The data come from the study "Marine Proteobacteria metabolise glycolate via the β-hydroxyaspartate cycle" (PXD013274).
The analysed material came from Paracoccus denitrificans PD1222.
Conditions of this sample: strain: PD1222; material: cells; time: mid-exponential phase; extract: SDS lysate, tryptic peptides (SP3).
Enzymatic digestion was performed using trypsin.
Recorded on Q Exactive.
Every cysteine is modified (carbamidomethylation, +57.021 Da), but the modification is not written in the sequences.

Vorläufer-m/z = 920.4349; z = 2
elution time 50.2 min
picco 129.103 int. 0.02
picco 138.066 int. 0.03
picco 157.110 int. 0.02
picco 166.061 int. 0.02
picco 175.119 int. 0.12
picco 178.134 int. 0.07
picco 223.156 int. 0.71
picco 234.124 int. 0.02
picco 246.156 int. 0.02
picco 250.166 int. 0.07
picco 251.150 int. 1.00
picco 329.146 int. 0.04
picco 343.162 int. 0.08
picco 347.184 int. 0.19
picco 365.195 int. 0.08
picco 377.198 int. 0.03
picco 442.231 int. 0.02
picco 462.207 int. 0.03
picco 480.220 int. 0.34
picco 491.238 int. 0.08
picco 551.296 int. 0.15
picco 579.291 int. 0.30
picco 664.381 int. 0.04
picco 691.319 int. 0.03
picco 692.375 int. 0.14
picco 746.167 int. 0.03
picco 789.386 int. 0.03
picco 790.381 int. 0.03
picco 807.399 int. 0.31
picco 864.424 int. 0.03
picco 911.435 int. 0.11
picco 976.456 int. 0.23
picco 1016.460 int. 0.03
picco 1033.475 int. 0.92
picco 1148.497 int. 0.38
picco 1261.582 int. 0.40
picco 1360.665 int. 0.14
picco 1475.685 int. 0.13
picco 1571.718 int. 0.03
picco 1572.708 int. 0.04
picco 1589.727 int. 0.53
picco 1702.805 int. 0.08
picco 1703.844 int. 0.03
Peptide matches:
1. HLNDVLDGPSTAENMAR: 0.99
Taxon: Paracoccus denitrificans; Measured neutral mass: 1838.855 Da; Residues whose order the peaks leave open: P9-T11, A12-E13
Fragment matches: 175.119 = y1, 246.156 = y2, 377.198 = y3, 491.238 = y4, 691.319 = y6, 976.456 = y9, 1033.475 = y10, 1148.497 = y11, 1261.582 = y12, 1360.665 = y13, 1475.685 = y14, 1589.727 = y15, 1702.805 = y16, 251.150 = b2, 365.195 = b3, 480.220 = b4, 579.291 = b5, 692.375 = b6, 807.399 = b7, 864.424 = b8, 157.110 = y1-18, 1016.460 = y10-17, 1571.718 = y15-18, 1572.708 = y15-17, 347.184 = b3-18, 462.207 = b4-18, 789.386 = b7-18, 790.381 = b7-17, 223.156 = a2, 551.296 = a5, 664.381 = a6, 911.435 = parent-18^2, 329.146 = int(NDV), 343.162 = int(LND), 442.231 = int(LNDV)